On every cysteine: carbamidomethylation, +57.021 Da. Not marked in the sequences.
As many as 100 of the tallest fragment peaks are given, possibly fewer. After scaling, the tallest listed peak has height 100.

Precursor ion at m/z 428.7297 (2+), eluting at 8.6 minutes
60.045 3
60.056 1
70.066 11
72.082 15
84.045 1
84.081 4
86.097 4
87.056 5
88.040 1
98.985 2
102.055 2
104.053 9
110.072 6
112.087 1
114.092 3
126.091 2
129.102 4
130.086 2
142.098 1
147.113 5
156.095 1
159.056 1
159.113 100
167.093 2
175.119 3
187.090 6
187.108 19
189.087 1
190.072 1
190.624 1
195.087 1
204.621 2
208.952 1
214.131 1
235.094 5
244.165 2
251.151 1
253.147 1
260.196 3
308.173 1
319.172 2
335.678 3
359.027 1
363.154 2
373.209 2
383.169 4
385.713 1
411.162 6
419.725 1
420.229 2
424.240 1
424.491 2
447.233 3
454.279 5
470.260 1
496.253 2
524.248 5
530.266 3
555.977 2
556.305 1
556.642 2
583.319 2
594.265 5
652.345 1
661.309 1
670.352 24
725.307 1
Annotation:
- y1, 147.113
- y2, 260.196
- y4, 454.279
- y5, 583.319
- y6, 670.352
- y6^2, 335.678
- b2, 187.108
- y1-H2O, 129.102
- y1-NH3, 130.086
- y6-H2O, 652.345
- a1, 60.045
- a2, 159.113
- parent-H2O^2, 419.725
- internal-GH-CO, 167.093
- internal-GH, 195.087
- internal-HL, 251.151
- internal-GHL, 308.173
- internal-SEGH, 411.162
- immonium V, 72.082
- immonium E-H2O, 84.045
- immonium K-NH3, 84.081
- immonium L/I, 86.097
- immonium E, 102.055
- immonium H, 110.072
Call: SVSEGHLK (almost certain)
PTMs: none; Molecular formula: C36H61N11O13; Monoisotopic mass: 855.4450 Da; Mass error: -0.2 ppm; Backbone bonds with an ion: 5 of 7; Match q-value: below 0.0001; Organism: Mus musculus; Observed mass: 855.445 Da
Further peaks fit a co-eluting peptide: MMM[Oxidation]QSGR, charge 2, m/z 428.68; its peaks: y1 175.119, y3 319.172, y4 447.233, y5 594.265, y6 725.307

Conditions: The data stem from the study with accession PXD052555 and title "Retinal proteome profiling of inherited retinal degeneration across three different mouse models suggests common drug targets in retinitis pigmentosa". Source organism: Mus musculus. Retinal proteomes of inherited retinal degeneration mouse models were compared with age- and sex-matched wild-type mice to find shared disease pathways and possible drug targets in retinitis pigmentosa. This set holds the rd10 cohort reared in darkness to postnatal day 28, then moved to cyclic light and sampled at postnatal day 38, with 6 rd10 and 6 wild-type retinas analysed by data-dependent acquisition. Peptides were generated by digestion with trypsin. Fragment spectra were generated by HCD and measured on Q Exactive.